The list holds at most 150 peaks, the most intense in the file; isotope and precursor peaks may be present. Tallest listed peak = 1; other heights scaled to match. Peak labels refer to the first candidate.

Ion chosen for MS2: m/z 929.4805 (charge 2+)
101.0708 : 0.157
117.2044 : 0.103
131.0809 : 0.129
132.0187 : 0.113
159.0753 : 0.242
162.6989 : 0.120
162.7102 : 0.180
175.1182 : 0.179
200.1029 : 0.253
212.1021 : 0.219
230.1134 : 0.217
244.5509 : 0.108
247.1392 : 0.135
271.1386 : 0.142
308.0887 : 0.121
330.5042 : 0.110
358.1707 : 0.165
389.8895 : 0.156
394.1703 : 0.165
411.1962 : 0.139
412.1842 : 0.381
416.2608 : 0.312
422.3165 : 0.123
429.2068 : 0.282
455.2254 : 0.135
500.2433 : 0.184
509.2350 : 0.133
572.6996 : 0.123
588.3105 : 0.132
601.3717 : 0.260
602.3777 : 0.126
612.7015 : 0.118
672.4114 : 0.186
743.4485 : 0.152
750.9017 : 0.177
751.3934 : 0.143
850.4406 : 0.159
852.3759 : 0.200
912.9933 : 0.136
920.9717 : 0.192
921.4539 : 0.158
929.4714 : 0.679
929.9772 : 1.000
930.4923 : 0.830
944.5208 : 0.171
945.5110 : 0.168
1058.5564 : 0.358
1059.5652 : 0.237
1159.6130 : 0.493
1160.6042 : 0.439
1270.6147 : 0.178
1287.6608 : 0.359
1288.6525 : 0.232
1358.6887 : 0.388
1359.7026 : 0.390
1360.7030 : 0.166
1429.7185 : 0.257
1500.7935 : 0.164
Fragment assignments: 101.0708 (immonium Q), 131.0809 (a2), 159.0753 (b2), 175.1182 (y1), 200.1029 (int(AQ)), 212.1021 (b3-18), 230.1134 (b3), 271.1386 (int(AAQ)), 358.1707 (b4), 411.1962 (b5-18), 412.1842 (b5-17), 416.2608 (y3), 429.2068 (b5), 500.2433 (b6), 601.3717 (y5), 602.3777 (y5 isotope), 672.4114 (y6), 743.4485 (y7), 850.4406 (y17(2+)), 929.4714 (parent(2+)), 929.9772 (parent(2+) isotope), 944.5208 (y9), 1058.5564 (y10), 1059.5652 (y10 isotope), 1159.6130 (y11), 1287.6608 (y12), 1500.7935 (y15)
Putative peptide: SAAQAAAQTNSNAAGKQLR
Match confidence: 99%
Modified residues: none
Monoisotopic mass: 1856.9453 Da
Mass error: +0.6 ppm
Share of listed intensity explained: 55%
Source protein: SERPINE1 mRNA-binding protein 1 (SERBP1, Q8NC51)
Observed mass: 1856.946 Da

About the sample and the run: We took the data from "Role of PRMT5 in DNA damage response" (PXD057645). The sample is from Homo sapiens. The digestion used trypsin. The spectra come from Orbitrap Exploris 240, and fragmentation was by HCD.